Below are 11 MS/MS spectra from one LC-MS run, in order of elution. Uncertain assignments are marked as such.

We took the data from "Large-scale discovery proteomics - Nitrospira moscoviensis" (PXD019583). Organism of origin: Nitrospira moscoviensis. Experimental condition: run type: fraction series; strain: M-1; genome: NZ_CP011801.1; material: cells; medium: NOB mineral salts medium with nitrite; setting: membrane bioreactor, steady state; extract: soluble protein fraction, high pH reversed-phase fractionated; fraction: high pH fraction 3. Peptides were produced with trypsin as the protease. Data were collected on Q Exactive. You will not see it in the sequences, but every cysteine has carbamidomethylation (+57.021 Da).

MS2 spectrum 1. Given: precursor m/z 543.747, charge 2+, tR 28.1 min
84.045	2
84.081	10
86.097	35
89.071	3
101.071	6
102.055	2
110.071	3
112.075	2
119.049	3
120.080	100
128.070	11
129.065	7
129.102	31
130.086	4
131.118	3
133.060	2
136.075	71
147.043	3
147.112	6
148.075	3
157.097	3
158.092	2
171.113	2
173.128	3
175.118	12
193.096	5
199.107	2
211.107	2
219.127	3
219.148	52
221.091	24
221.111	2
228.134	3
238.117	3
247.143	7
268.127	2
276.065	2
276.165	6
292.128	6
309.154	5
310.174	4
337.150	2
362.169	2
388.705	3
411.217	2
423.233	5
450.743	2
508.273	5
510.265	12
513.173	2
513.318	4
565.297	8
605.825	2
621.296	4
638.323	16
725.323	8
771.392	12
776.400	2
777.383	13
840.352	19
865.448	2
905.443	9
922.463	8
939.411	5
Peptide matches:
1) FVDCGPTYK (99%)
Modifications: only the fixed ones
Calculated monoisotopic mass: 1085.4852 Da
Bonds covered: 8 of 8
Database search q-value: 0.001
Peak assignments: 84.081 [imm K-NH3] | 120.080 [imm F] | 129.102 [y1-H2O] | 130.086 [y1-NH3] | 136.075 [imm Y] | 147.112 [y1] | 171.113 [int PT-CO] | 199.107 [int PT] | 219.148 [a2] | 247.143 [b2] | 276.065 [int DC] | 310.174 [y2] | 362.169 [b3] | 411.217 [y3] | 508.273 [y4] | 565.297 [y5] | 725.323 [y6] | 840.352 [y7] | 939.411 [y8]

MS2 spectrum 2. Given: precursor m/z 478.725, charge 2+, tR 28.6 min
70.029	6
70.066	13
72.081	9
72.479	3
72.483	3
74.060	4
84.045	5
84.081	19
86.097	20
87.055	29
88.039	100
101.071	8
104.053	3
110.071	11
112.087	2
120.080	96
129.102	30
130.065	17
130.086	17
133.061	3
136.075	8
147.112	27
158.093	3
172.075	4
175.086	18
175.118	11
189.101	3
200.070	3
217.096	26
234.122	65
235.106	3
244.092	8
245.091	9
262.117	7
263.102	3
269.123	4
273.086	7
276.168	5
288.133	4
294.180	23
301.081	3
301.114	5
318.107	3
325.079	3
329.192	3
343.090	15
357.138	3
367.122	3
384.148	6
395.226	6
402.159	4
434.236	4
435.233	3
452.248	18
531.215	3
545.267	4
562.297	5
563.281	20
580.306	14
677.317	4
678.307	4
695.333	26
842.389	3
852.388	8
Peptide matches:
1) NFN(deam)QGTFK (99%)
Modifications: deamidation on N3
Calculated monoisotopic mass: 955.4399 Da
Bonds covered: 6 of 7
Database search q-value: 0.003
Peak assignments: 74.060 [imm T] | 84.045 [imm Q-NH3] | 84.081 [imm K-NH3] | 87.055 [a1] | 101.071 [imm Q] | 120.080 [imm F] | 129.102 [y1-H2O] | 130.086 [y1-NH3] | 147.112 [y1] | 234.122 [a2] | 235.106 [int FN(deam)-CO] | 244.092 [int N(deam)Q] | 245.091 [b2-NH3] | 262.117 [b2] | 263.102 [int FN(deam)] | 276.168 [y2-H2O] | 294.180 [y2] | 301.114 [int N(deam)QG] | 395.226 [y3] | 402.159 [int N(deam)QGT] | 434.236 [y4-H2O] | 452.248 [y4] | 562.297 [y5-H2O] | 563.281 [y5-NH3] | 580.306 [y5] | 677.317 [y6-H2O] | 678.307 [y6-NH3] | 695.333 [y6]

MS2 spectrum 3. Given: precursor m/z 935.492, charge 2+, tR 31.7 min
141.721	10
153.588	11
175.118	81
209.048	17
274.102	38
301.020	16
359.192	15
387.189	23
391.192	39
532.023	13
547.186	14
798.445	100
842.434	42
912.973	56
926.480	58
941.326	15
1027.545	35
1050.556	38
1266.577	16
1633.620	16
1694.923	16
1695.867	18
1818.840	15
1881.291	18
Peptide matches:
1) TGDIVSGQIRPPKESER with an M+1 precursor (90%)
Modifications: none
Calculated monoisotopic mass: 1867.9752 Da
Bonds covered: 5 of 16
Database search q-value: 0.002
Peak assignments: 175.118 [y1] | 274.102 [b3] | 359.192 [a4] | 387.189 [b4] | 391.192 [y3] | 798.445 [y14^2] | 842.434 [y7] | 926.480 [parent-NH3^2] | 1027.545 [b10]

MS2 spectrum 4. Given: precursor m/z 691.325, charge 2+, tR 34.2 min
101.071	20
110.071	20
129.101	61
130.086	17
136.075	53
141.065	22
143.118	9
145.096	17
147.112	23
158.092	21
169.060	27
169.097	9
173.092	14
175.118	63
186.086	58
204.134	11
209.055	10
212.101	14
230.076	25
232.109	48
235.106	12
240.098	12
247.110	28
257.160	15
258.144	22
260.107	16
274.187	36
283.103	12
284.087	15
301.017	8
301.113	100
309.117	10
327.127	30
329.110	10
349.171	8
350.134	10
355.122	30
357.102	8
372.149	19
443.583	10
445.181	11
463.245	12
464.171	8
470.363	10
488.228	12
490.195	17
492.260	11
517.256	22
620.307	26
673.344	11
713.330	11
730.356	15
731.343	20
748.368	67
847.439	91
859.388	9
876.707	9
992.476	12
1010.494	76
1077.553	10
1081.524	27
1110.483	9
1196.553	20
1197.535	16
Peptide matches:
1) ANDAYVQQW(diox)VR (90%)
Modifications: dioxidation on W9
Calculated monoisotopic mass: 1380.6422 Da
Bonds covered: 9 of 10
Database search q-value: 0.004
Peak assignments: 101.071 [imm Q] | 136.075 [imm Y] | 158.092 [a2] | 169.060 [b2-NH3] | 175.118 [y1] | 186.086 [b2] | 230.076 [int ND] | 235.106 [int AY] | 257.160 [y2-NH3] | 274.187 [y2] | 283.103 [b3-H2O] | 284.087 [b3-NH3] | 301.113 [b3] | 350.134 [int DAY] | 355.122 [b4-NH3] | 372.149 [b4] | 464.171 [int NDAY] | 492.260 [y3] | 620.307 [y4] | 731.343 [y5-NH3] | 748.368 [y5] | 847.439 [y6] | 1010.494 [y7] | 1081.524 [y8] | 1196.553 [y9]

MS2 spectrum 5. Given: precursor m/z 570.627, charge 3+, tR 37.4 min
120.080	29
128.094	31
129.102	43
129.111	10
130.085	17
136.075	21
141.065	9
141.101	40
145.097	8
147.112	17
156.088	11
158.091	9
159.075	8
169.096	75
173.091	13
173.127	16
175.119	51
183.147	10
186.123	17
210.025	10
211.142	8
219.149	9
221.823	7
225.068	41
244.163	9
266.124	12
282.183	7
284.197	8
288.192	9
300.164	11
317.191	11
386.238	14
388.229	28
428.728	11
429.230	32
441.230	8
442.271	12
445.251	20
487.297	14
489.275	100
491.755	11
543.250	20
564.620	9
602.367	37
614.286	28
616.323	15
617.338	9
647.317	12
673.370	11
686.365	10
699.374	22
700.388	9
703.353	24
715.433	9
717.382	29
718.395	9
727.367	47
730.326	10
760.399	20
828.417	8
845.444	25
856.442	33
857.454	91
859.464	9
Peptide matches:
1) ARAEDALHQTEAQLR with an M+1 precursor (99%)
Modifications: none
Calculated monoisotopic mass: 1707.8652 Da
Bonds covered: 7 of 14
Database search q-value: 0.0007
Peak assignments: 158.091 [y1-NH3] | 175.119 [y1] | 487.297 [y4] | 491.755 [y8^2] | 543.250 [b5] | 564.620 [parent-NH3^3] | 614.286 [b6] | 699.374 [y6-H2O] | 717.382 [y6] | 727.367 [b7] | 828.417 [y7-NH3] | 845.444 [y7]

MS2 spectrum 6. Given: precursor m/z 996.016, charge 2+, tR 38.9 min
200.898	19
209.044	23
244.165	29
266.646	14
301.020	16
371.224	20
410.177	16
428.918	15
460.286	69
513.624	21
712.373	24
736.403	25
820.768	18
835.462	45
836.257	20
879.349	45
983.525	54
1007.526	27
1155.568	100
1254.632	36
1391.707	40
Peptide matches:
1) IKEVEHVGDGITHDIATR with an M+1 precursor (90%)
Modifications: none
Calculated monoisotopic mass: 1989.0280 Da
Bonds covered: 7 of 17
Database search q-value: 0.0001
Peak assignments: 371.224 [b3] | 460.286 [y4] | 712.373 [y6] | 736.403 [b6] | 835.462 [b7] | 983.525 [y9] | 1007.526 [b9] | 1155.568 [y11] | 1254.632 [y12] | 1391.707 [y13]

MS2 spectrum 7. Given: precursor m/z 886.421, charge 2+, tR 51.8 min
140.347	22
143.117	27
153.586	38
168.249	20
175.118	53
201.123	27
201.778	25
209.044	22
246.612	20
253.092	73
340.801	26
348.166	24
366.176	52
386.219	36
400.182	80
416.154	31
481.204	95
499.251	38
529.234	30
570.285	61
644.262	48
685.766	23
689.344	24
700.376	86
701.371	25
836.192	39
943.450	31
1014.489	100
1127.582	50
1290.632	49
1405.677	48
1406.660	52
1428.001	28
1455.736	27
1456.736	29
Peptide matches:
1) DIHDYIAQDNPAAATR with an M+1 precursor (90%)
Modifications: none
Calculated monoisotopic mass: 1769.8333 Da
Bonds covered: 7 of 15
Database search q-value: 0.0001
Peak assignments: 175.118 [y1] | 201.123 [a2] | 253.092 [int HD] | 348.166 [b3-H2O] | 366.176 [b3] | 416.154 [int HDY] | 481.204 [b4] | 529.234 [int IHDY] | 644.262 [b5] | 700.376 [y7] | 943.450 [y9] | 1014.489 [y10] | 1127.582 [y11] | 1290.632 [y12] | 1405.677 [y13] | 1406.660 [b13-H2O]

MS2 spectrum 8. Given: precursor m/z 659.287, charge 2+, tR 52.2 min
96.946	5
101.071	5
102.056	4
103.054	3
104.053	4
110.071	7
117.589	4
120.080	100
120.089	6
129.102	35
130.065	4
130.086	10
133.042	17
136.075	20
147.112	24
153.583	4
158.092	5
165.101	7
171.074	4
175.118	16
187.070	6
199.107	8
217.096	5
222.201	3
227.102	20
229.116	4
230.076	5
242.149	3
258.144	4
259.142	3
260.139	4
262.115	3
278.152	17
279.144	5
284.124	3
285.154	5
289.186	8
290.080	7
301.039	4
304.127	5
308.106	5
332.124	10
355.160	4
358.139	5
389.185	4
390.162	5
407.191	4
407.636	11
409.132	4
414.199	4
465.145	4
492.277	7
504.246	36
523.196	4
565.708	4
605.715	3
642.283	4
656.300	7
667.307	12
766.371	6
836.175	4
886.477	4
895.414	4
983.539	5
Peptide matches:
1) GGFCEVYPEMK with an M+1 precursor (99%)
Modifications: only the fixed ones
Calculated monoisotopic mass: 1315.5577 Da
Bonds covered: 8 of 10
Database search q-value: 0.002
Peak assignments: 102.056 [imm E] | 104.053 [imm M] | 120.080 [imm F] | 129.102 [y1-H2O] | 130.086 [y1-NH3] | 133.042 [imm C(cam)] | 136.075 [imm Y] | 147.112 [y1] | 199.107 [int PE-CO] | 227.102 [int PE] | 229.116 [int EV] | 260.139 [y2-H2O] | 262.115 [b3] | 278.152 [y2] | 290.080 [int CE] | 308.106 [int FC] | 358.139 [int PEM] | 389.185 [y3-H2O] | 390.162 [y3-NH3] | 407.191 [y3] | 504.246 [y4] | 667.307 [y5] | 766.371 [y6] | 895.414 [y7]

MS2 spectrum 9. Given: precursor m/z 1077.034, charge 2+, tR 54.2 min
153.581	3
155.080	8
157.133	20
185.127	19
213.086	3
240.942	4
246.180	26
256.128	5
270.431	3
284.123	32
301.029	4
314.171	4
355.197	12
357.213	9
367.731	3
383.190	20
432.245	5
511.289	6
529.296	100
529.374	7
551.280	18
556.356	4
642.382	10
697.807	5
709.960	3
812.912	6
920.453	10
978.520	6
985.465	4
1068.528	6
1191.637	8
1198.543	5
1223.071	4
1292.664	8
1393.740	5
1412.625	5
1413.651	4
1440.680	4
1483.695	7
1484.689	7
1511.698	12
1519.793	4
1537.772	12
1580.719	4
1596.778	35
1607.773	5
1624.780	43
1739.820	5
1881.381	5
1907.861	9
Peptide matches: unknown

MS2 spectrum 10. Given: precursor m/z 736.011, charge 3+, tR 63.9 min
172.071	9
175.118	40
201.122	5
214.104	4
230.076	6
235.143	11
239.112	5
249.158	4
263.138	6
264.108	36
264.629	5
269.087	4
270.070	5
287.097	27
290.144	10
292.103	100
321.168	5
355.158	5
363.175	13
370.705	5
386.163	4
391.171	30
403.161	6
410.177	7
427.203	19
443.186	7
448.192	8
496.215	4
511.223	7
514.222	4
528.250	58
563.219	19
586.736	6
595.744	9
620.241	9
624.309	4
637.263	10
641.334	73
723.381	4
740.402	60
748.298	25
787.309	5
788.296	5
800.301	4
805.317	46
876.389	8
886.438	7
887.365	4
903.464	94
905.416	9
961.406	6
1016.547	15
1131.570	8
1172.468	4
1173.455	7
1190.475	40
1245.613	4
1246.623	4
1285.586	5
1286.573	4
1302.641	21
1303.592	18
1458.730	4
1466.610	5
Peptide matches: none found

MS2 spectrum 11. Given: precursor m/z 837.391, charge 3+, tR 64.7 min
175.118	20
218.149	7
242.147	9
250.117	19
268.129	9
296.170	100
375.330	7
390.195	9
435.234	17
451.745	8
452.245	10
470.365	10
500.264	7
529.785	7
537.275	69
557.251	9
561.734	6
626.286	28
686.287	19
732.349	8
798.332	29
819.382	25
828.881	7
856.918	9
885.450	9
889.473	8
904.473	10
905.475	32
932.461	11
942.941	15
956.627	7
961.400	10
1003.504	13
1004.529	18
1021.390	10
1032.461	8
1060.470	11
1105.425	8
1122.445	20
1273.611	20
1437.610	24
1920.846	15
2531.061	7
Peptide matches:
1) HGAQYEYGDTPTSVALSDLNGDAK with an M+1 precursor (90%)
Modifications: none
Calculated monoisotopic mass: 2508.1405 Da
Bonds covered: 10 of 23
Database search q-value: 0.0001
Peak assignments: 218.149 [y2] | 390.195 [y4] | 557.251 [b5] | 561.734 [b10^2] | 686.287 [b6] | 732.349 [y7] | 819.382 [y8] | 932.461 [y9] | 1003.504 [y10] | 1021.390 [b9] | 1060.470 [b20^2] | 1105.425 [b10-NH3] | 1122.445 [b10] | 1273.611 [y13-NH3]